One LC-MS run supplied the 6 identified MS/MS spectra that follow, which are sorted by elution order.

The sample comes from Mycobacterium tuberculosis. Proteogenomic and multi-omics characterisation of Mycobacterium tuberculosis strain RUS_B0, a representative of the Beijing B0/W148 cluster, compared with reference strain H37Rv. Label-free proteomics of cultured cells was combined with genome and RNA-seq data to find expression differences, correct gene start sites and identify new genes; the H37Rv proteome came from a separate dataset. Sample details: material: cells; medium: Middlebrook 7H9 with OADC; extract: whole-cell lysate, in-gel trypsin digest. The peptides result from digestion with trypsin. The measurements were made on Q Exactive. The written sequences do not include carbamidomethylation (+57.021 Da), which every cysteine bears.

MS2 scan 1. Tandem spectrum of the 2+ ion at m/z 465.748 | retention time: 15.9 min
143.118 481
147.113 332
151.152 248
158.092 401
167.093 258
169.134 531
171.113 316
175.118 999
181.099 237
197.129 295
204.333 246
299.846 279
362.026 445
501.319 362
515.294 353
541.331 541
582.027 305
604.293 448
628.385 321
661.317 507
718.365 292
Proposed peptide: GIVGPSEGSK (confidence 90%)
Molecular formula: C39H67N11O15
Matched intensity: 25%
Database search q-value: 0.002
Order taken from the database: G1-I2, P5-S9
Assignments:
a2 143.118
y1 147.113
b2 171.113
y6 604.293
y7 661.317

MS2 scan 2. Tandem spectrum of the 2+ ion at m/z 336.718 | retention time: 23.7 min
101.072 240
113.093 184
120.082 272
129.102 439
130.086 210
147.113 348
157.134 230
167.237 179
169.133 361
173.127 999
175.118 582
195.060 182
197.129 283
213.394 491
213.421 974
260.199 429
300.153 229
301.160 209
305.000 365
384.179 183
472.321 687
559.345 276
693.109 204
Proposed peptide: LSALLVG (confidence 85%)
Molecular formula: C31H57N7O9
Matched intensity: 23%
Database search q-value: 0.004
Order taken from the database: A3-G7
Assignments:
a2 173.127
y5 472.321
y6 559.345

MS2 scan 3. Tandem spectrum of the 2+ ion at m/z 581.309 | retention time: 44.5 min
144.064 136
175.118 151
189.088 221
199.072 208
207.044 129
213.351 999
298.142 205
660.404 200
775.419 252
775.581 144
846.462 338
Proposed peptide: DTVADTVTALR (confidence 90%)
Molecular formula: C48H84N14O19
Matched intensity: 53%
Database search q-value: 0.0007
Order taken from the database: D1-V3, T6-L10
Assignments:
y1 175.118
a2 189.088
b2-H2O 199.072
b3-H2O 298.142
y6 660.404
y7 775.419
y8 846.462

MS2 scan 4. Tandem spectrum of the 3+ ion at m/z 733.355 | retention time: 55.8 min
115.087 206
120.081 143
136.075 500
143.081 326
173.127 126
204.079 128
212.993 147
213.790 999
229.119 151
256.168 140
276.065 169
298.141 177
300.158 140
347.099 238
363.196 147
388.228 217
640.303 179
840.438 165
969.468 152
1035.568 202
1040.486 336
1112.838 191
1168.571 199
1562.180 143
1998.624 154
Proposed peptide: AALDSLCDALQAETVHDNVR (confidence 90%)
Molecular formula: C90H148N28O34S
Matched intensity: 32%
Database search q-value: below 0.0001
Order taken from the database: D4-L10, Q11-A12, T14-V15, H16-D17, N18-R20
Assignments:
a2 115.087
b2 143.081
b3 256.168
int CDA 347.099
y3 388.228
y5 640.303
y7 840.438
y8 969.468
y10 1168.571

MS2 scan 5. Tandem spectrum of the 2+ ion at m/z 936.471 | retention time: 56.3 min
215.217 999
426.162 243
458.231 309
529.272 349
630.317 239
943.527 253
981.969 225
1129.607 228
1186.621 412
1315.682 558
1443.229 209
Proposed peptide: EAADGIEGSVTVLTAGPER (confidence 90%)
Molecular formula: C78H130N22O31
Matched intensity: 64%
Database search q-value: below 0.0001
Order taken from the database: E1-I6, S9-V10, T11-L13, G16-R19
Assignments:
b5-H2O 426.162
y4 458.231
y5 529.272
y6 630.317
y9 943.527
y11 1129.607
y12 1186.621
y13 1315.682

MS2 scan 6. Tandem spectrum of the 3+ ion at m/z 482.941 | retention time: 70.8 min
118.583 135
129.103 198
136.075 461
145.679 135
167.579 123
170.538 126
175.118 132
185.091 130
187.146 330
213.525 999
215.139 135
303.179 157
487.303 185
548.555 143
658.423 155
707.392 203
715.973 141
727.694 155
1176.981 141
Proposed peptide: TLAGAIAAAGYALAGR (confidence 90%)
Molecular formula: C64H107N19O19
Matched intensity: 38%
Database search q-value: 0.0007
Order taken from the database: T1-L2, A3-A9, G10-Y11, A12-L13, A14-G15
Assignments:
immonium Y 136.075
y1 175.118
a2 187.146
b2 215.139
y3 303.179
y5 487.303
y7 707.392